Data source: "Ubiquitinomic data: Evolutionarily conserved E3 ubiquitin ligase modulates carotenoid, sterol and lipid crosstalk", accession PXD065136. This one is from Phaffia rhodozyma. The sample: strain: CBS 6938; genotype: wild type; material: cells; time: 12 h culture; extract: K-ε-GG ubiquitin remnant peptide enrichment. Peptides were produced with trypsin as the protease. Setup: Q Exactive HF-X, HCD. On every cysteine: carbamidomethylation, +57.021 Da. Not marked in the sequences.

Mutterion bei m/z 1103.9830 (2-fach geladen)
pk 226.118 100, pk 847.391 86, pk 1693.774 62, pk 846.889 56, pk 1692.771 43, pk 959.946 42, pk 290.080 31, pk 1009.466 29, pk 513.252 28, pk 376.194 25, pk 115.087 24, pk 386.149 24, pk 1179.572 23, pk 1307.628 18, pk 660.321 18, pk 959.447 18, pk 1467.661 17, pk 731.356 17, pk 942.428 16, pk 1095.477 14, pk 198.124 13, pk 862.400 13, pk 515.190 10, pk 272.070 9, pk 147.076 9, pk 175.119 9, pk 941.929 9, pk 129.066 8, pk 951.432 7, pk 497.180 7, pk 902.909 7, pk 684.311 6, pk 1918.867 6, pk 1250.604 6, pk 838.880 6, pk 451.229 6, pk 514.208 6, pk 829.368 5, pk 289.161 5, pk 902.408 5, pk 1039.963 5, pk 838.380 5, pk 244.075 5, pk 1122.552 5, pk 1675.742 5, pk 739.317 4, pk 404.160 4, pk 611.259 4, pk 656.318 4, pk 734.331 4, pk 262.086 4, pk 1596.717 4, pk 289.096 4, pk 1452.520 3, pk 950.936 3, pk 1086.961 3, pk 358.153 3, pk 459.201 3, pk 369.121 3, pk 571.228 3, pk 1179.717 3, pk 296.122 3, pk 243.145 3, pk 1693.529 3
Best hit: ECPQPQCGAGIFMAFHSNR
Confidence: 99%
Other contenders: none found
Modified residues: only the fixed ones; Elemental formula: C93H139N29O28S3; Calculated mass: 2205.9506 Da; Backbone bonds with an ion: 15 of 18; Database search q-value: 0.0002; Precursor neutral mass: 2205.951 Da
Peak assignments:
m/z 129.066: int GA
m/z 175.119: y1
m/z 198.124: int PQ-CO
m/z 226.118: int PQ
m/z 262.086: a2
m/z 272.070: b2-H2O
m/z 289.096: int QC
m/z 289.161: y2
m/z 290.080: b2
m/z 369.121: b3-H2O
m/z 376.194: y3
m/z 386.149: int CPQ
m/z 451.229: int PQPQ
m/z 497.180: b4-H2O
m/z 513.252: y4
m/z 514.208: int QPQC
m/z 515.190: b4
m/z 571.228: int PQCGAG
m/z 611.259: int PQPQC
m/z 660.321: y5
m/z 731.356: y6
m/z 734.331: y13^2+
m/z 838.380: y15-NH3^2+
m/z 838.880: y15-NH3^2+ M+1
m/z 846.889: y15^2+
m/z 847.391: y15^2+ M+1
m/z 862.400: y7
m/z 902.408: y16-NH3^2+
m/z 902.909: y16-NH3^2+ M+1
m/z 950.936: y17-NH3^2+
m/z 951.432: y17-NH3^2+ M+1
m/z 959.447: y17^2+
m/z 1009.466: y8
m/z 1095.477: prec-NH3^2+
m/z 1122.552: y9
m/z 1179.572: y10
m/z 1250.604: y11
m/z 1307.628: y12
m/z 1467.661: y13
m/z 1675.742: y15-NH3
m/z 1692.771: y15
m/z 1693.774: y15 M+1